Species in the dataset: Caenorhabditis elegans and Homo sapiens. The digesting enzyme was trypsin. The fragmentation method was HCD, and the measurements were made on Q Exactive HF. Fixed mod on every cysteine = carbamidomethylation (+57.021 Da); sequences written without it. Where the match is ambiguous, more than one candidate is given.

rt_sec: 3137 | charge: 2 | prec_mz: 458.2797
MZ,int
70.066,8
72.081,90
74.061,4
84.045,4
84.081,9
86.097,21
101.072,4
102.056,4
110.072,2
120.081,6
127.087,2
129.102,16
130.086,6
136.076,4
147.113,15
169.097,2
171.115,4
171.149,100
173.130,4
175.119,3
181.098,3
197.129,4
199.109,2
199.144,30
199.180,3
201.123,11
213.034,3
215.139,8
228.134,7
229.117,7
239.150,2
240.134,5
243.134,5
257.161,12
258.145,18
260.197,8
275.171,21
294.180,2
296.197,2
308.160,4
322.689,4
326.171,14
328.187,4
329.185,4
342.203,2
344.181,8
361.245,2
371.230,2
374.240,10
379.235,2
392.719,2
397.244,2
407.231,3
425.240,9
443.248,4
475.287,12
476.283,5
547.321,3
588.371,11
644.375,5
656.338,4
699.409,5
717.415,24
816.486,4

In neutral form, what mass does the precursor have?
914.545 Da, obtained as 2 × (m/z − 1.00728).

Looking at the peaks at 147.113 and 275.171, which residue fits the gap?
The distance between the peaks is 128.058, which fits the residue mass of glutamine (Q), 128.059.

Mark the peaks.
147.113,y1 +K
275.171,y2 +Q
374.240,y3 +V
475.287,y4 +T
588.371,y5 +I
717.415,y6 +E
816.486,y7 +V
199.144,b2 +VV
328.187,b3 +E
129.102,y1-H2O
130.086,y1-NH3
257.161,y2-H2O
258.145,y2-NH3
699.409,y6-H2O
171.149,a2
173.130,internal TV-CO
197.129,internal IT-H2O
201.123,internal TV
215.139,internal IT
228.134,internal VQ
229.117,internal VE
243.134,internal EI
326.171,internal EIT-H2O
329.185,internal TVQ
342.203,internal VEI
344.181,internal EIT
443.248,internal VEIT
72.081,immonium V
74.061,immonium T
84.045,immonium E-H2O
84.081,immonium K-NH3
86.097,immonium L/I
101.072,immonium Q
102.056,immonium E

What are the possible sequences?
VVEITVQK 0.99